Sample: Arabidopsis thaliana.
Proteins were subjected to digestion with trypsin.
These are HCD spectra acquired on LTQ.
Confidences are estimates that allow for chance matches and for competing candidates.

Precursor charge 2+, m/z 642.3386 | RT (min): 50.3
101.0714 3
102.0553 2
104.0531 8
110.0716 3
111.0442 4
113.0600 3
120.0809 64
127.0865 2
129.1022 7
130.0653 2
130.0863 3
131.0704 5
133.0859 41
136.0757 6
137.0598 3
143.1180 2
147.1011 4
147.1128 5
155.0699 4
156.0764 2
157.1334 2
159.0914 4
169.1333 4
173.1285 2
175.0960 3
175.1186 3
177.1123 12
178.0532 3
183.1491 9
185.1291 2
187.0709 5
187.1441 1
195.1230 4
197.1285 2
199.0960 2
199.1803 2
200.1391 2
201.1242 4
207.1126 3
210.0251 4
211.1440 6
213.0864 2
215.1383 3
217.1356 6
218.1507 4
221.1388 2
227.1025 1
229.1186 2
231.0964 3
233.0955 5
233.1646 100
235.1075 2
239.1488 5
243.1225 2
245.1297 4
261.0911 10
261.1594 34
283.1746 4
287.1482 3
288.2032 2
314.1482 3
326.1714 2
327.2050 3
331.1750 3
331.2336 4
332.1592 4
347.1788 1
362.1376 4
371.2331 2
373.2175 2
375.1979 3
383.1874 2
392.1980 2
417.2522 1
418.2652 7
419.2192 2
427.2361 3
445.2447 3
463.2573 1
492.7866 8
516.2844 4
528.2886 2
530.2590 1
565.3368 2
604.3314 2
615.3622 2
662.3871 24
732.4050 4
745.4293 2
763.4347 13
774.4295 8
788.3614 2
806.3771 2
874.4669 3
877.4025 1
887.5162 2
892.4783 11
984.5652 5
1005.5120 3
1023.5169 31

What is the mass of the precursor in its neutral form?
Applying (m/z − 1.00728) × 2 yields 1282.663 Da.

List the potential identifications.
FIMETPFSLAK
Assignment confidence: confident

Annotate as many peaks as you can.
147.1128 -> y1+, 218.1507 -> y2+, 331.2336 -> y3+, 418.2652 -> y4+, 565.3368 -> y5+, 662.3871 -> y6+, 763.4347 -> y7+, 892.4783 -> y8+, 1023.5169 -> y9+, 261.1594 -> b2+, 392.1980 -> b3+, 129.1022 -> y1-H2O+, 130.0863 -> y1-NH3+, 200.1391 -> y2-H2O+, 201.1242 -> y2-NH3+, 745.4293 -> y7-H2O+, 373.2175 -> y7-H2O++, 874.4669 -> y8-H2O+, 1005.5120 -> y9-H2O+, 233.1646 -> a2+, 157.1334 -> int. LA-CO, 185.1291 -> int. LA, 207.1126 -> int. FS-CO, 213.0864 -> int. ET-H2O, 217.1356 -> int. IM-CO, 231.0964 -> int. ET, 233.0955 -> int. ME-CO, 235.1075 -> int. FS, 245.1297 -> int. IM, 261.0911 -> int. ME, 314.1482 -> int. PFS-H2O, 332.1592 -> int. PFS, 362.1376 -> int. MET, 445.2447 -> int. PFSL, 516.2844 -> int. PFSLA, 102.0553 -> E immonium, 104.0531 -> M immonium, 120.0809 -> F immonium

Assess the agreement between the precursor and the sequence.
Error -0.4 ppm vs. calculated m/z 642.3388.

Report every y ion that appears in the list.
y1, y2, y3, y4, y5, y6, y7, y8 and y9.

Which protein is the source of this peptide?
UDP-N-acetylglucosamine diphosphorylase 1 (GLCNAC1PUT1, Q940S3), residues 238 to 248; number of other genes with the same peptide: 1.

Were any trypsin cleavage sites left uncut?
No missed cleavages.